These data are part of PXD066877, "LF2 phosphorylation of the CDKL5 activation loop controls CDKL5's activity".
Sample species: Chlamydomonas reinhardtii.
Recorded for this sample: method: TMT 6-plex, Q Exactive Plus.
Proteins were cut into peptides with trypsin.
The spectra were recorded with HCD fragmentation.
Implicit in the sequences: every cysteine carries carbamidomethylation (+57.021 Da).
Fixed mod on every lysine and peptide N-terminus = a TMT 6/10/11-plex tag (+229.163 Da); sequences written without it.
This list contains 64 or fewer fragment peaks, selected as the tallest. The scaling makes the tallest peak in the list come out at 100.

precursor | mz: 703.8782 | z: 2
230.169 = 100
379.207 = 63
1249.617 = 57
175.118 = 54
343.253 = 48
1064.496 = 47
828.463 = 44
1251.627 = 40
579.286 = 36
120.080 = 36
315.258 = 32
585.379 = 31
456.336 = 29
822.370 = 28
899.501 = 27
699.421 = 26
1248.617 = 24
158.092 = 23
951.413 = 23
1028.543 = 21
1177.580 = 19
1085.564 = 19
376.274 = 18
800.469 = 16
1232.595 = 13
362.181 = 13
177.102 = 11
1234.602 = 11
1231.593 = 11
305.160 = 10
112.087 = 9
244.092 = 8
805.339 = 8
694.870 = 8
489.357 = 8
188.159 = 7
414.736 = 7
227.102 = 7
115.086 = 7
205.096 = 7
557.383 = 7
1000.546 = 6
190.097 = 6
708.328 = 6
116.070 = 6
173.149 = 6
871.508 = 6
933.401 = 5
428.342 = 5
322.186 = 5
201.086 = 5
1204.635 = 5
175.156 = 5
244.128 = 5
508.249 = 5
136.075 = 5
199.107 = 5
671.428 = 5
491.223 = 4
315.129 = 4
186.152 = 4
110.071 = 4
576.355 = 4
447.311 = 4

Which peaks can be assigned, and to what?
- 230.169: whole tag
- 379.207: y3
- 175.118: y1
- 343.253: b1
- 1064.496: y9
- 828.463: b5
- 579.286: y5
- 120.080: F immonium
- 315.258: a1
- 585.379: b3
- 456.336: b2
- 822.370: y7
- 899.501: b6
- 699.421: b4
- 158.092: y1-NH3
- 951.413: y8
- 1028.543: b7
- 1085.564: b8
- 800.469: a5
- 362.181: y3-NH3
- 177.102: int. GF-CO
- 305.160: y2-NH3
- 112.087: R-NH3 immonium
- 244.092: int. EN
- 805.339: y7-NH3
- 694.870: precursor-H2O(2+)
- 205.096: int. GF
- 557.383: a3
- 1000.546: a7
- 708.328: y6
- 871.508: a6
- 933.401: y8-H2O
- 428.342: a2
- 322.186: y2
- 201.086: int. EA
- 508.249: y4
- 671.428: a4
- 491.223: y4-NH3
- 315.129: int. NEA

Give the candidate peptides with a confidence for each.
1. LLENEAEGFR | high, 99%

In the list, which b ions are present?
b1, b2, b3, b4, b5, b6, b7 and b8.

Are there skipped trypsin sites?
No.